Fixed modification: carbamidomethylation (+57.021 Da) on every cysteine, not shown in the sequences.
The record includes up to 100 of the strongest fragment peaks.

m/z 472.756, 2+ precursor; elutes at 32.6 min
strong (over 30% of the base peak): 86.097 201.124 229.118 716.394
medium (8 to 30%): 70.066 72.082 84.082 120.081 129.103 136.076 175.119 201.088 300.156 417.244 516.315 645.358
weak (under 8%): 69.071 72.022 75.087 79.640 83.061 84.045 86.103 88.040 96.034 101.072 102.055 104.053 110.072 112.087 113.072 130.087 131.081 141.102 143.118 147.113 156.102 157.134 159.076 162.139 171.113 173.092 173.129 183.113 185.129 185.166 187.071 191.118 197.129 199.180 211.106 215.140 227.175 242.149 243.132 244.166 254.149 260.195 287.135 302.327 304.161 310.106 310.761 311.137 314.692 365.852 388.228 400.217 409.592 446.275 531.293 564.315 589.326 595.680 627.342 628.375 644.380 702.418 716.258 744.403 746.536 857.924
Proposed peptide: DLAEVIER [0.99]
Modifications: none
Molecular formula: C40H69N11O15
Bonds covered: 6 of 7
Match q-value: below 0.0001
Taxon: Giardia duodenalis
Measured neutral mass: 943.497 Da
What each peak is: [(175.119, "y1"), (304.161, "y2"), (417.244, "y3"), (516.315, "y4"), (645.358, "y5"), (716.394, "y6"), (229.118, "b2"), (300.156, "b3"), (287.135, "y2-NH3"), (400.217, "y3-NH3"), (627.342, "y5-H2O"), (211.106, "b2-H2O"), (88.040, "a1"), (201.124, "a2"), (157.134, "LA-CO internal"), (173.092, "AE-CO internal"), (185.129, "LA internal"), (201.088, "AE internal"), (215.140, "IE-CO internal"), (243.132, "IE internal"), (72.082, "Imm-V"), (84.045, "Imm-E-H2O"), (86.097, "Imm-L/I"), (102.055, "Imm-E"), (112.087, "Imm-R-NH3")]

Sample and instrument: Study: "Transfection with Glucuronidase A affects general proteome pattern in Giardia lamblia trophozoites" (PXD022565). Source organism: Giardia duodenalis assemblage B. Proteins were subjected to digestion with trypsin. The mass spectrometer used was Q Exactive HF, with HCD as the fragmentation method.